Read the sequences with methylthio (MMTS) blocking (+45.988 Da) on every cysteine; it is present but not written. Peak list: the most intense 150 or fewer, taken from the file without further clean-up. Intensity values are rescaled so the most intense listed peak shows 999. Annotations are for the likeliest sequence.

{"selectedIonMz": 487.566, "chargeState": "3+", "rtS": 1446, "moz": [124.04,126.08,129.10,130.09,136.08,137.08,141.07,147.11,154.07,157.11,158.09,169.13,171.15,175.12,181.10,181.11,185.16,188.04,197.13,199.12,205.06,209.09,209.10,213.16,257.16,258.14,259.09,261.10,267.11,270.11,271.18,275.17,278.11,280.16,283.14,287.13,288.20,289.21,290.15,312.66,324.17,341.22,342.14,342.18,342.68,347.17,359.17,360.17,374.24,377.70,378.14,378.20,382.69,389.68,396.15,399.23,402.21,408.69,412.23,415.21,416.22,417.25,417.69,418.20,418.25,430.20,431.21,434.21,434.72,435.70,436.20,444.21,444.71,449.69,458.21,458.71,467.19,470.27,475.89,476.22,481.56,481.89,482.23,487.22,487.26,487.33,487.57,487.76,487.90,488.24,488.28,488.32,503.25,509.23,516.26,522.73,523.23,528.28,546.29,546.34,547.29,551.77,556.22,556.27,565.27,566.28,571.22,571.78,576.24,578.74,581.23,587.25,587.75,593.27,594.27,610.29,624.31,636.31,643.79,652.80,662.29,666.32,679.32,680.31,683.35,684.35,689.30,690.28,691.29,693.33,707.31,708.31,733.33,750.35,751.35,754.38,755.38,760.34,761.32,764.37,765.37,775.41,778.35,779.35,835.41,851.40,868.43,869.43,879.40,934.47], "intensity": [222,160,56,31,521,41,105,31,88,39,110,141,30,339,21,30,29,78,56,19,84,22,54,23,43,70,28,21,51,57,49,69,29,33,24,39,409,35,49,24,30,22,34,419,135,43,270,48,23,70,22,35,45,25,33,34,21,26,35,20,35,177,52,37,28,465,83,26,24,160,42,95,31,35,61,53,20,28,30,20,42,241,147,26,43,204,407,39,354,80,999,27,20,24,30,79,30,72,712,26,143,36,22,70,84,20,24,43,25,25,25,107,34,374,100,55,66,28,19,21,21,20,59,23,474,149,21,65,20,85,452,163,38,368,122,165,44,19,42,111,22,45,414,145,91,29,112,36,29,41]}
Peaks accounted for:
- 175.12: y1
- 288.20: y2
- 417.25: y3
- 546.29: y4
- 683.35: y5
- 342.18: y5²⁺
- 754.38: y6
- 377.70: y6²⁺
- 868.43: y7
- 551.77: y9²⁺
- 652.80: y11²⁺
- 359.17: b3
- 430.20: b4
- 593.27: b5
- 707.31: b6
- 778.35: b7
- 389.68: b7²⁺
- 458.21: b8²⁺
- 522.73: b9²⁺
- 587.25: b10²⁺
- 643.79: b11²⁺
- 157.11: y1-H2O
- 158.09: y1-NH3
- 271.18: y2-NH3
- 399.23: y3-H2O
- 528.28: y4-H2O
- 666.32: y5-NH3
- 851.40: y7-NH3
- 342.14: b3-NH3
- 576.24: b5-NH3
- 689.30: b6-H2O
- 690.28: b6-NH3
- 760.34: b7-H2O
- 761.32: b7-NH3
- 449.69: b8-NH3²⁺
- 578.74: b10-NH3²⁺
- 402.21: a4
- 565.27: a5
- 679.32: a6
- 750.35: a7
- 481.56: precursor-H2O³⁺
- 481.89: precursor-NH3³⁺
- 487.57: precursor³⁺
- 181.11: int(AH-CO)
- 209.10: int(AH)
- 259.09: int(EE)
- 267.11: int(HE)
- 278.11: int(YN)
- 378.14: int(HEE-H2O)
- 396.15: int(HEE)
- 467.19: int(AHEE)
- 509.23: int(HEEI)
- 136.08: Y immonium
- 137.08: Y immonium isotope
- 289.21: y2 isotope
- 342.68: y5²⁺ isotope
- 360.17: b3 isotope
- 378.20: y6²⁺ isotope
- 418.25: y3 isotope
- 431.21: b4 isotope
- 458.71: b8²⁺ isotope
- 482.23: precursor-NH3³⁺ isotope
- 487.90: precursor³⁺ isotope
- 488.24: precursor³⁺ 2nd isotope
- 523.23: b9²⁺ isotope
- 547.29: y4 isotope
- 566.28: a5 isotope
- 587.75: b10²⁺ isotope
- 594.27: b5 isotope
- 680.31: a6 isotope
- 684.35: y5 isotope
- 691.29: b6-NH3 isotope
- 751.35: a7 isotope
- 755.38: y6 isotope
- 779.35: b7 isotope
- 869.43: y7 isotope
Best match: RSDAYNAHEEIR
Probability: 99%
Theoretical neutral mass: 1459.6804 Da
Explained intensity: 67%
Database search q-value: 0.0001

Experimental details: Sample source (organism): Marchantia polymorpha. The digesting enzyme was trypsin. Recorded with HCD fragmentation (instrument: Orbitrap Exploris 480).